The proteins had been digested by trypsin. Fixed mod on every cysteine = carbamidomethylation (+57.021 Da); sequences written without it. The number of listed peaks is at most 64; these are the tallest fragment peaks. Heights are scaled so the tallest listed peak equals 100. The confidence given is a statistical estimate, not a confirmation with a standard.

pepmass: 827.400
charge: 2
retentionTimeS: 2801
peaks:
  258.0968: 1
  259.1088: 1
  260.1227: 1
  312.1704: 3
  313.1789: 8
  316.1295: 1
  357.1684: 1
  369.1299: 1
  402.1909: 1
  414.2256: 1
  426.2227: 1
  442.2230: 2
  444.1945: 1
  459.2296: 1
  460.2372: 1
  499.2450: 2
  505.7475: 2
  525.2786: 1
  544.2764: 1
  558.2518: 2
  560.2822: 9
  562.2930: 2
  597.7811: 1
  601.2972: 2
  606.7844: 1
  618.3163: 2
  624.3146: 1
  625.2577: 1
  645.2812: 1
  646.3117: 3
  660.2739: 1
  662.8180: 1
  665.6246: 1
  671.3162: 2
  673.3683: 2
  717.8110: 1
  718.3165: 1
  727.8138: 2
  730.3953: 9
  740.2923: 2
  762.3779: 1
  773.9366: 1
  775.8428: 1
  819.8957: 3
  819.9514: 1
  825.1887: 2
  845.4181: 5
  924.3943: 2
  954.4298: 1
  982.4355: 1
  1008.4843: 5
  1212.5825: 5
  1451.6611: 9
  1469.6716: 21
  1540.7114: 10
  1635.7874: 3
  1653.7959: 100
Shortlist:
1) LAQEGFYDGLTFHR	0.99
Modifications: none
Monoisotopic mass: 1652.7947 Da
Matched intensity: 79%
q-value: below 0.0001
Precursor neutral mass: 1652.785 Da
Fragment matches: 312.1704 [y2 +HR], 560.2822 [y4 +TF], 673.3683 [y5 +L], 730.3953 [y6 +G], 845.4181 [y7 +D], 1008.4843 [y8 +Y], 1212.5825 [y10 +GF], 606.7844 [y10^2], 671.3162 [y11^2 +E], 1469.6716 [y12 +Q], 1540.7114 [y13 +A], 313.1789 [b3 +LAQ], 442.2230 [b4 +E], 499.2450 [b5 +G], 646.3117 [b6 +F], 924.3943 [b8 +YD], 597.7811 [y10-H2O^2], 1451.6611 [y12-H2O], 618.3163 [a6], 1653.7959 [p]